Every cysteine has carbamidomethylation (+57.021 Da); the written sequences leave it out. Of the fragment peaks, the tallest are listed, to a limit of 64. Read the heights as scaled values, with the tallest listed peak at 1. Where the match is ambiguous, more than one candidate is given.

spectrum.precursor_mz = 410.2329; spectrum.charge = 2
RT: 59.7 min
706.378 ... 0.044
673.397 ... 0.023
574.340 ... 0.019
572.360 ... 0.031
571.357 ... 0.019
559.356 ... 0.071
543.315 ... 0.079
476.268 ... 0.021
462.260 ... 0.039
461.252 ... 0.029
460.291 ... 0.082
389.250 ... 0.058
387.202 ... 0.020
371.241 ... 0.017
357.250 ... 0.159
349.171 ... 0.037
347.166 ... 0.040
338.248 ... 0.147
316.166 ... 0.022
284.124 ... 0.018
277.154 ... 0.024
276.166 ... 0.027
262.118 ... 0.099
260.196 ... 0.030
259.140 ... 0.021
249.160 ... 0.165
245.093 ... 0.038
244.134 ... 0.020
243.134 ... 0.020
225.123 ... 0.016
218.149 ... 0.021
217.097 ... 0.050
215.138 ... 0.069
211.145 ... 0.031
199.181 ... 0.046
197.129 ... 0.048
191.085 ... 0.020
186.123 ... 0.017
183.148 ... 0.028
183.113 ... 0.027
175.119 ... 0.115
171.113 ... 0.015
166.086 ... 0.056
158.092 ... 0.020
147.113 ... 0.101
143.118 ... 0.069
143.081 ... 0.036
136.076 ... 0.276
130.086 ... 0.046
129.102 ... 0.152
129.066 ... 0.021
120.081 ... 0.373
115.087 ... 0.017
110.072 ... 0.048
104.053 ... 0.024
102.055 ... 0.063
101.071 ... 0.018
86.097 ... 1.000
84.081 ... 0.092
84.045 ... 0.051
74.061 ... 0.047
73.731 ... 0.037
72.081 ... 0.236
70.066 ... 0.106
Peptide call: LYGEPLK 98%
Calculated mass: 818.4538 Da
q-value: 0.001
Measured neutral mass: 818.451 Da
Assignments: 147.113 -> y1, 260.196 -> y2, 357.250 -> y3, 543.315 -> y5, 706.378 -> y6, 277.154 -> b2, 129.102 -> y1-H2O, 130.086 -> y1-NH3, 259.140 -> b2-H2O, 316.166 -> b3-H2O, 249.160 -> a2, 183.148 -> internal PL-CO, 211.145 -> internal PL, 284.124 -> internal GEP, 70.066 -> Imm-P, 84.045 -> Imm-E-H2O, 84.081 -> Imm-K-NH3, 86.097 -> Imm-L/I, 102.055 -> Imm-E, 136.076 -> Imm-Y

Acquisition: Sample origin: Nematostella vectensis. The protein sample was treated with trypsin for digestion. The instrument was Q Exactive, and the fragmentation method was HCD.